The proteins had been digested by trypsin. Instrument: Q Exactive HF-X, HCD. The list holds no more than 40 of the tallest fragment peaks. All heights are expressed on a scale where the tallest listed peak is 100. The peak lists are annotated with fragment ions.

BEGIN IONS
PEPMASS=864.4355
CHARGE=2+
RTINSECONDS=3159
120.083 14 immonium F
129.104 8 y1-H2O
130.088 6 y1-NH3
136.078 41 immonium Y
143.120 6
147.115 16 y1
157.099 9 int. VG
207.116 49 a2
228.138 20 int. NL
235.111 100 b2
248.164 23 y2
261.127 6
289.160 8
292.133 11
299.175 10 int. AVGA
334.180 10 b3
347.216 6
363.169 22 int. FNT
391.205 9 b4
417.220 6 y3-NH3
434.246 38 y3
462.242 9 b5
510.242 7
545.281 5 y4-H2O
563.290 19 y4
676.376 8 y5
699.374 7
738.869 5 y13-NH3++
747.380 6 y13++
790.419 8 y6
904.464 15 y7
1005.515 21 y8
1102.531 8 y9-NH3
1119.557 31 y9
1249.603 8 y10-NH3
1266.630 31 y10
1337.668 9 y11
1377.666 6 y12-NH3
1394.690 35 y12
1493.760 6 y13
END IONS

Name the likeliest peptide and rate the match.
YAVGAFNTNNLEWTK
Chance of being right: 99%

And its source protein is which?
Class II fructose-1,6-bisphosphate aldolase (fba, A0AB35G136, Leuconostoc gelidum), residues 18 to 32; number of other genes with the same peptide: 4.

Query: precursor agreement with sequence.
By calculation the m/z is 864.4230, which means an error of +14.4 ppm.

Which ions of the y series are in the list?
y1, y2, y3, y4, y5, y6, y7, y8, y9, y10, y11, y12 and y13.

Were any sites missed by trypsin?
Zero missed sites.